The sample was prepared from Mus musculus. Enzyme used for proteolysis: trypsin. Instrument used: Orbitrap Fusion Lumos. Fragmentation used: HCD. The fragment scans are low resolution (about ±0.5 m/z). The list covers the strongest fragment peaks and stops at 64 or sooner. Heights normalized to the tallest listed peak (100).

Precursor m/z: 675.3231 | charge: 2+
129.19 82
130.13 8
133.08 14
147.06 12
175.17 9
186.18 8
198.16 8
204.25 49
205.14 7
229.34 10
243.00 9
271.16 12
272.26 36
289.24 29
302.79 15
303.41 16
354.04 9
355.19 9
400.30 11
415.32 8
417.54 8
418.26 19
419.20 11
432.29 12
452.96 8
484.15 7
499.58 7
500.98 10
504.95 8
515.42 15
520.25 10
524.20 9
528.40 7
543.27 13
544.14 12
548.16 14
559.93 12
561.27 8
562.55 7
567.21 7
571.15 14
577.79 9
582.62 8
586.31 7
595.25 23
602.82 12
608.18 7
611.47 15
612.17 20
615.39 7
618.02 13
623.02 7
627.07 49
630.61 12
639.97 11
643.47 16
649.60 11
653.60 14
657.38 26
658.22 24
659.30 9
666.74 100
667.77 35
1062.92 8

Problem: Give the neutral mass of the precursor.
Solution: 1348.632 Da, obtained as 2 × (m/z − 1.00728).

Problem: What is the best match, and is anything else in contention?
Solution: C(cam)KEEENKEVGK
Confidence: confident, 99%

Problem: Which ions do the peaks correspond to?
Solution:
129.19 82 y1-H2O
130.13 8 n/a
133.08 14 a1
147.06 12 y1
175.17 9 n/a
186.18 8 y2-H2O
198.16 8 n/a
204.25 49 y2
205.14 7 n/a
229.34 10 n/a
243.00 9 n/a
271.16 12 b2-H2O
272.26 36 b2-NH3
289.24 29 b2
302.79 15 n/a
303.41 16 y3
354.04 9 n/a
355.19 9 n/a
400.30 11 b3-H2O
415.32 8 y4-NH3
417.54 8 n/a
418.26 19 b3
419.20 11 n/a
432.29 12 y4
452.96 8 n/a
484.15 7 n/a
499.58 7 n/a
500.98 10 n/a
504.95 8 n/a
515.42 15 n/a
520.25 10 n/a
524.20 9 n/a
528.40 7 n/a
543.27 13 n/a
544.14 12 n/a
548.16 14 n/a
559.93 12 n/a
561.27 8 n/a
562.55 7 n/a
567.21 7 n/a
571.15 14 n/a
577.79 9 n/a
582.62 8 n/a
586.31 7 y10-H2O++
595.25 23 n/a
602.82 12 n/a
608.18 7 n/a
611.47 15 n/a
612.17 20 n/a
615.39 7 n/a
618.02 13 n/a
623.02 7 n/a
627.07 49 n/a
630.61 12 n/a
639.97 11 n/a
643.47 16 n/a
649.60 11 n/a
653.60 14 n/a
657.38 26 n/a
658.22 24 n/a
659.30 9 n/a
666.74 100 precursor-H2O++
667.77 35 n/a
1062.92 8 n/a

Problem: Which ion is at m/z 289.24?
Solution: m/z 289.24 is assigned as b2, that is, the first 2 residues (CK), charge 1+.